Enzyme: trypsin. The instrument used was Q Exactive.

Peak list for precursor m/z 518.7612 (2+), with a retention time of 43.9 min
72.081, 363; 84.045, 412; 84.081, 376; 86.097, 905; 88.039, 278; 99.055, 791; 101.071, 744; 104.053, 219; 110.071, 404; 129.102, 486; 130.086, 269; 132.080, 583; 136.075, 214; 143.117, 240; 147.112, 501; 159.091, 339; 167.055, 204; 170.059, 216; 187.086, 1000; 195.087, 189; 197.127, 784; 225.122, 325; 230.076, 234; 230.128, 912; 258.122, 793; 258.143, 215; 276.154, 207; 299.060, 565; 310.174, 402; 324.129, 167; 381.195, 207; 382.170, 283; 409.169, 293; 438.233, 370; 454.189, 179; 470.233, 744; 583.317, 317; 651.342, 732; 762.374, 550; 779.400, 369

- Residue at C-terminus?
  Lysine [K].

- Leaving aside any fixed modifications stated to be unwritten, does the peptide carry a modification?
  The answer is no.

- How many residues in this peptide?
  The peptide is 10 residues long.

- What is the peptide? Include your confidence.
  1. AWQGGVGAYK | probable, 85%
2. (-17.03)-QLDNLGHEK | outside chance, 10%
Different peptides fit this precursor.

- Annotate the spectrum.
  147.112 [y1], 310.174 [y2], 438.233 [y4], 651.342 [y7], 779.400 [y8], 258.122 [b2], 129.102 [y1-H2O], 130.086 [y1-NH3], 762.374 [y8-NH3], 230.128 [a2], 72.081 [imm V], 84.045 [imm Q-NH3], 84.081 [imm K-NH3], 101.071 [imm Q], 136.075 [imm Y], 159.091 [imm W]

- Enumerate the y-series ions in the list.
  y1, y2, y4, y7 and y8.

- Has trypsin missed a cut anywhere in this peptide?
  Count: 0.

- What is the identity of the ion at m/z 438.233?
  Assignment for m/z 438.233: y4, i.e. the last 4 residues (GAYK), charge 1+.

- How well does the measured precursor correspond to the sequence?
  Taking 518.7642 as the calculated m/z, the error equals -5.7 ppm.